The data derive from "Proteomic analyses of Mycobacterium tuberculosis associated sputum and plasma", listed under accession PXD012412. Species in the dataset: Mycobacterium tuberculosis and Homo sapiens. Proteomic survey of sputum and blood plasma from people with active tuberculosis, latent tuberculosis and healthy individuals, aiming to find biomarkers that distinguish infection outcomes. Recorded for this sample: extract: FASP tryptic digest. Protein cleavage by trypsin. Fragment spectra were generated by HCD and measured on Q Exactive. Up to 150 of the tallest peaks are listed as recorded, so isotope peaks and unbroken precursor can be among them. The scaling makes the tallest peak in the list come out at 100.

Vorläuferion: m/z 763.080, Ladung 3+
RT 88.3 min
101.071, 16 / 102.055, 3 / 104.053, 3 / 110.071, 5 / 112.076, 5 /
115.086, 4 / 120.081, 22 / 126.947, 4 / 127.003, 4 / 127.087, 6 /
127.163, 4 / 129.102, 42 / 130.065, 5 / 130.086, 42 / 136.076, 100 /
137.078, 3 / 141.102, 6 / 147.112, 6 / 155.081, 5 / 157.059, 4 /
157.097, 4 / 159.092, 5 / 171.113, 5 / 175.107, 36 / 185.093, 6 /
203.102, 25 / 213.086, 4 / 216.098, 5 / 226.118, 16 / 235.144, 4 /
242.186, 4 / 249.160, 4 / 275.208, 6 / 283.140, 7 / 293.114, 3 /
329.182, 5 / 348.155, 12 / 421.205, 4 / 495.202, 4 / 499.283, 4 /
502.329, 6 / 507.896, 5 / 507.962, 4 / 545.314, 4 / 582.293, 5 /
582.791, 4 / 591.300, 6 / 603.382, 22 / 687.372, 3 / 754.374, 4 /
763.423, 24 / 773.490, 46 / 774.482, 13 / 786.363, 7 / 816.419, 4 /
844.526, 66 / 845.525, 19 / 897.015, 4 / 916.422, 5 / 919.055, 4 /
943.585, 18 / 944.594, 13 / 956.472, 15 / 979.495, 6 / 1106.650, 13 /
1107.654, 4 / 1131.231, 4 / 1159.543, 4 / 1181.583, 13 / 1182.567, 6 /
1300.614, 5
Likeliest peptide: TTYEKYLGPQYVAGITNLKK
Posterior probability: 99%
Mods: none
Formula: C106H167N25O31
Calculated monoisotopic mass: 2286.2260 Da
Intensity explained: 78%
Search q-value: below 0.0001
Protein: Lactotransferrin (LTF, P02788)
Species: Homo sapiens
Stretches of unproven order: Y3-E4, K5-Y6, L7-G8, P9-Q10, G14-I15, N17-L18
Annotation:
y1: 147.112
y2: 275.208
y4: 502.329
y5: 603.382
y7: 773.490
y8: 844.526
y9: 943.585
y10: 1106.650
y16 2+: 897.015
b2: 203.102
b4: 495.202
b6: 786.363
b8: 956.472
b10: 1181.583
b10 2+: 591.300
y1-H2O: 129.102
y1-NH3: 130.086
y10-NH3 2+: 545.314
b2-H2O: 185.093
b3-H2O: 348.155
b10-H2O 2+: 582.293
a2: 175.107
internal GP-CO: 127.087
internal GP: 155.081
internal LG: 171.113
internal TN: 216.098
internal PQ: 226.118
internal LK: 242.186
internal GPQ: 283.140
internal YE: 293.114
internal ITN: 329.182
internal YEK: 421.205
Imm-Q: 101.071
Imm-E: 102.055
Imm-Y: 136.076
Imm-Y isotope: 137.078
b10-H2O 2+ isotope: 582.791
y8 isotope: 845.525
y9 isotope: 944.594
y10 isotope: 1107.654